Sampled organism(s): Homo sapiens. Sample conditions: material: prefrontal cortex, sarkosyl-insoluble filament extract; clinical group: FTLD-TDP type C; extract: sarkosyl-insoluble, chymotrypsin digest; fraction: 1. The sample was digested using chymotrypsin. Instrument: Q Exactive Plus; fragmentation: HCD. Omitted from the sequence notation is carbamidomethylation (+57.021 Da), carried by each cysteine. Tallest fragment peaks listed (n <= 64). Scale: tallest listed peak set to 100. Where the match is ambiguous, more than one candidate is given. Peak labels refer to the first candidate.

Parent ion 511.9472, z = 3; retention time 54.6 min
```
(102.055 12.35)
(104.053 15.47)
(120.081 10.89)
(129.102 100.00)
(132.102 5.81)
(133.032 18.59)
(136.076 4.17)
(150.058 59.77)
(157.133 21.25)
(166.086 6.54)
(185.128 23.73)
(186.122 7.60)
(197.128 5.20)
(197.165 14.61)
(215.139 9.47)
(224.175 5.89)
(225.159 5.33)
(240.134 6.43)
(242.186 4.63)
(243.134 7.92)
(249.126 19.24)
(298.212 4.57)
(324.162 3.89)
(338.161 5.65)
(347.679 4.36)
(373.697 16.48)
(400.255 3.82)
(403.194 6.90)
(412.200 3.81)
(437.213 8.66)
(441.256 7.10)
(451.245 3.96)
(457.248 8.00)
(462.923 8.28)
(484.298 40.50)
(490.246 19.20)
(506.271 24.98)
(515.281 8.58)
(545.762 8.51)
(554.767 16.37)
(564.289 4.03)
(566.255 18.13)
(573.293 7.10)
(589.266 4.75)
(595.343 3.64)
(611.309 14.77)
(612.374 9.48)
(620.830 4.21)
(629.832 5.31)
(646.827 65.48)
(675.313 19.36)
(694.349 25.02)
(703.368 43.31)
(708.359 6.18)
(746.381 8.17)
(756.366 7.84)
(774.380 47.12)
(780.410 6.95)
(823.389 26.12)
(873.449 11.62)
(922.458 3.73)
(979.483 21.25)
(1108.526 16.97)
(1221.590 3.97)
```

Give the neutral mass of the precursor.
Applying (m/z − 1.00728) × 3 yields 1532.820 Da.

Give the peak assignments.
{"y1": 166.09, "y3": 437.21, "y4": 566.26, "y5": 694.35, "y5²⁺": 347.68, "y6": 823.39, "y6²⁺": 412.20, "y7": 922.46, "y8": 979.48, "y8²⁺": 490.25, "y9": 1108.53, "y9²⁺": 554.77, "y10²⁺": 611.31, "y11²⁺": 646.83, "y12²⁺": 703.37, "b2": 242.19, "b6": 612.37, "y6-H2O²⁺": 403.19, "y9-H2O²⁺": 545.76, "b2-H2O": 224.18, "b2-NH3": 225.16, "b6-NH3": 595.34, "p-NH3³⁺": 506.27, "int LAL": 298.21, "immonium E": 102.06, "immonium F": 120.08}

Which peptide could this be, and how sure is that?
KLALEGVEKERDF, 99%

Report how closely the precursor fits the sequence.
The computed m/z is 511.9472; the error is therefore -0.1 ppm.

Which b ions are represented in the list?
b2 and b6.

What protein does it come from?
Microtubule-associated protein RP/EB family member 2 (MAPRE2, Q15555), residues 255 to 267.

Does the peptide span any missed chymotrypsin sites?
Missed cleavage count: 2; located after L2 and L4.